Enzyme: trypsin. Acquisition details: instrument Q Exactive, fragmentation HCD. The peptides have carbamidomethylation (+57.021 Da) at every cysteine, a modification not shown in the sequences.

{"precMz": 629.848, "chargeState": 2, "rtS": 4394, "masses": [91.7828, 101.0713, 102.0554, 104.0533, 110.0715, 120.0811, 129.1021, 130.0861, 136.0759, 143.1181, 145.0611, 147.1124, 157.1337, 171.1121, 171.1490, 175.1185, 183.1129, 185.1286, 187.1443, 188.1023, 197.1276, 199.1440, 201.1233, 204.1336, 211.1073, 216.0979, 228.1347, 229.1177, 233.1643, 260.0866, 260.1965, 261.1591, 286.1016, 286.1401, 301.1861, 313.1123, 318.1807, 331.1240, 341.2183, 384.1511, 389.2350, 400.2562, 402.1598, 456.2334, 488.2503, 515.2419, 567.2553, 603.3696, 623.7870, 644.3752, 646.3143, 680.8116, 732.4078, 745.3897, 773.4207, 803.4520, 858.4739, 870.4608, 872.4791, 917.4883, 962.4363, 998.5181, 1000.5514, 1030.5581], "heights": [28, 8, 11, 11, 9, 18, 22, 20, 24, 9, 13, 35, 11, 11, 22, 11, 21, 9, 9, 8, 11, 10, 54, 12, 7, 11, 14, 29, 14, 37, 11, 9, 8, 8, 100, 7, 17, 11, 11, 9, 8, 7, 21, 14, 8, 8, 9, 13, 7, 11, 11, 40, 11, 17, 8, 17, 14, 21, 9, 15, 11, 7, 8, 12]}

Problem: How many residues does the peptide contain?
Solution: Residue count: 11.

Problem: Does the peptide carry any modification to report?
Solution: No modifications to list.

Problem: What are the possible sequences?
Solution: EVLNAETIEIK (99%)

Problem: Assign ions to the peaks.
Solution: {"147.1124": "y_1", "260.1965": "y_2", "389.2350": "y_3", "603.3696": "y_5", "732.4078": "y_6", "803.4520": "y_7", "917.4883": "y_8", "1030.5581": "y_9", "229.1177": "b_2", "870.4608": "b_8", "129.1021": "y_1-H2O", "130.0861": "y_1-NH3", "211.1073": "b_2-H2O", "102.0554": "a_1", "201.1233": "a_2"}

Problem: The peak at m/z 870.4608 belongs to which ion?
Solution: The signal at m/z 870.4608 is annotated b_8: the first 8 residues (EVLNAETI), charge 1+.

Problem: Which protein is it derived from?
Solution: Neural cell adhesion molecule 2 (Ncam2, O35136), residues 812 to 822.

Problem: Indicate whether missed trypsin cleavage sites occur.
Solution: Missed sites: 0.